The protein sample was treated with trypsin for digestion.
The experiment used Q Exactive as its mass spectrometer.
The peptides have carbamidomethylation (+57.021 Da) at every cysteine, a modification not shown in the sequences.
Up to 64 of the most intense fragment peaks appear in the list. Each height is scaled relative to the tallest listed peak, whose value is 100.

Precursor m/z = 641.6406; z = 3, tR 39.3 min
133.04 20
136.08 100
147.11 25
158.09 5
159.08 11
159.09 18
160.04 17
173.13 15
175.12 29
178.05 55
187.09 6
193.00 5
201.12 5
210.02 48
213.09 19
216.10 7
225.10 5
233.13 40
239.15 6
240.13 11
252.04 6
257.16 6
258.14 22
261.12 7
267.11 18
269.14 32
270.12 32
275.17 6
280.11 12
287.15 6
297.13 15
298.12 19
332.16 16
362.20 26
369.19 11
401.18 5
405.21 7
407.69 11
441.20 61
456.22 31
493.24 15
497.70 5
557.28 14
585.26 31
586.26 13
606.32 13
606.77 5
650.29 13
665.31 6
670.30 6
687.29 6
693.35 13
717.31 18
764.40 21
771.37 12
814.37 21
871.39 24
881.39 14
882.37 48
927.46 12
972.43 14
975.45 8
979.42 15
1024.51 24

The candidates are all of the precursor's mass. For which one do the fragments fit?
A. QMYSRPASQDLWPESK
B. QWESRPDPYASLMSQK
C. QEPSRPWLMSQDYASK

Answer: B
Matched b and y ions by option: 1 for A, 9 for B and 1 for C.

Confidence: firm, 99%
Fragment ions: 136.08 -> imm. Y, 441.20 -> b7-H2O 2+, 882.37 -> b7-NH3, 233.13 -> int. PY-CO, 456.22 -> int. SRPD, 362.20 -> y3, 147.11 -> y1, 1024.51 -> y9, 258.14 -> y2-NH3, 764.40 -> y7, 213.09 -> int. PD, 298.12 -> b2-NH3, 159.09 -> imm. W, 332.16 -> int. PYA, 493.24 -> y4, 297.13 -> b2-H2O, 979.42 -> b8-NH3, 173.13 -> int. SL-CO, 881.39 -> b7-H2O, 693.35 -> y6, 650.29 -> b11-H2O 2+, 606.32 -> y5, 927.46 -> y8, 159.08 -> int. AS, 369.19 -> int. RPD, 261.12 -> int. PY, 216.10 -> int. SQ, 257.16 -> y2-H2O, 287.15 -> a2, 275.17 -> y2, 606.77 -> b10-H2O 2+, 201.12 -> int. SL